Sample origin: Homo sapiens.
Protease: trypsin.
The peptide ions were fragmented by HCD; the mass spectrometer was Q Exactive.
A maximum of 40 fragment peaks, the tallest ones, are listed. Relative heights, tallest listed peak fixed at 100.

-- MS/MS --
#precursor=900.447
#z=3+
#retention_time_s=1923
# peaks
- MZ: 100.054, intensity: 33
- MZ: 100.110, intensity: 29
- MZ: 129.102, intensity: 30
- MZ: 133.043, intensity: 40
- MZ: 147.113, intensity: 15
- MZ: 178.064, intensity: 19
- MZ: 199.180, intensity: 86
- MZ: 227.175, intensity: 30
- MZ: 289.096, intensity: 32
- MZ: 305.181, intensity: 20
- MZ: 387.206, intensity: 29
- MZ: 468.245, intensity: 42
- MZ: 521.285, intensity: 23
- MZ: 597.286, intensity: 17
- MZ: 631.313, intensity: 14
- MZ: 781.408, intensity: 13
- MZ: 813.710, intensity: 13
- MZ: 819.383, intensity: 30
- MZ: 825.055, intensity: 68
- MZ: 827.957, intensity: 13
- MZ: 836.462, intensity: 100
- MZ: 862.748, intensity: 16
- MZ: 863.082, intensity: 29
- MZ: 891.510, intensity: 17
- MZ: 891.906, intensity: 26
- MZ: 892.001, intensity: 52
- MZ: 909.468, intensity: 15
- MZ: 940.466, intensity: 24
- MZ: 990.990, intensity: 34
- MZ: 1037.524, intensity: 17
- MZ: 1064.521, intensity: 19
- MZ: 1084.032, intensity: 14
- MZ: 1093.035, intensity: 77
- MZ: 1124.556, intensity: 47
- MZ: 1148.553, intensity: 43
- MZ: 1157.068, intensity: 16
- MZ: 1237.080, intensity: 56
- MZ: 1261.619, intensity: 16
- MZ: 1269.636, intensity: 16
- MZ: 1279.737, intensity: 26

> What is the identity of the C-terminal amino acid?
Lysine [K].

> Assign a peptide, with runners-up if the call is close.
IIC[+57.0215]QGFTGKQGTFHSQQALEYGTK
Certainty: 0.99

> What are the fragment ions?
147.113  y1
305.181  y3
468.245  y4
597.286  y5
781.408  y7
909.468  y8
1037.524  y9
1124.556  y10
1261.619  y11
631.313  y11^2
940.466  y17^2
990.990  y18^2
1064.521  y19^2
1093.035  y20^2
1157.068  y21^2
1237.080  y22^2
825.055  y22^3
862.748  y23^3
227.175  b2
387.206  b3
129.102  y1-H2O
1084.032  y20-H2O^2
1148.553  y21-NH3^2
199.180  a2
289.096  int. C[+57.0215]Q
133.043  immonium C(cam)
863.082  y23^3 iso1